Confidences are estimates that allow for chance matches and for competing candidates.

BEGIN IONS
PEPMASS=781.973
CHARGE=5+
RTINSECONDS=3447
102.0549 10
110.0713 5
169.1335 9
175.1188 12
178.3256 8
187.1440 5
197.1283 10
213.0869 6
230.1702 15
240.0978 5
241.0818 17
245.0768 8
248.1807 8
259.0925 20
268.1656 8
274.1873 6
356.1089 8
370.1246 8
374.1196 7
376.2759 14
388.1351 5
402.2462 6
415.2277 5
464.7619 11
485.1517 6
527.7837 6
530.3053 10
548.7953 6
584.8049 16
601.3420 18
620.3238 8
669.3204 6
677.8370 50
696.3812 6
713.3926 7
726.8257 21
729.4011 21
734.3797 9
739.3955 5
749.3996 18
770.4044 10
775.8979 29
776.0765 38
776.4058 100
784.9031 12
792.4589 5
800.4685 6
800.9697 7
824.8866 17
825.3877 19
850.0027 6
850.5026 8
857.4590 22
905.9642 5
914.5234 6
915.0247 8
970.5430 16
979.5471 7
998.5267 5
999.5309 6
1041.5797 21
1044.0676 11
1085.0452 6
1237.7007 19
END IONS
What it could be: {"(tmt)-RGNNSAVGS(ph)NADLTIEEDEEEEPVALQQAQQVR": "95%"}
Elemental formula: C154[13C]4H259N47[15N]O65P; Calculated monoisotopic mass: 3904.8279 Da; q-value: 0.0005; Protein's organism: Mus musculus
Peak labels: y1 at 175.1188 | y2 at 274.1873 | y3 at 402.2462 | y4 at 530.3053 | y5 at 601.3420 | y6 at 729.4011 | y7 at 857.4590 | y8 at 970.5430 | y9 at 1041.5797 | y11 at 1237.7007 | b6++ at 415.2277 | b7++ at 464.7619 | b12++ at 726.8257 | y13-H2O++ at 739.3955 | b9-H3PO4++ at 527.7837 | b10-H3PO4++ at 584.8049 | b11-H3PO4++ at 620.3238 | b12-H3PO4++ at 677.8370 | b13-H3PO4++ at 734.3797 | b14-H3PO4++ at 784.9031 | b14-H2O++ at 824.8866 | b16-H3PO4++ at 905.9642 | PV-CO internal at 169.1335 | PV internal at 197.1283 | EE-H2O internal at 241.0818 | ED internal at 245.0768 | EE internal at 259.0925 | PVA internal at 268.1656 | EED-H2O internal at 356.1089 | EEE-H2O internal at 370.1246 | EED internal at 374.1196 | EEE internal at 388.1351 | immonium E at 102.0549 | intact tag at 230.1702 | b14-H2O++ M+1 at 825.3877

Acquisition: The specimen is from Mus musculus. Sample details: strain: C57BL/6J; material: quadriceps muscle; extract: TiO2 phosphopeptide enrichment (acetyl-lysine flow-through); sex: male; mixed groups: young, aged, aged + Corylin, pooled reference. Protease used: trypsin. The instrument was Orbitrap Fusion Lumos.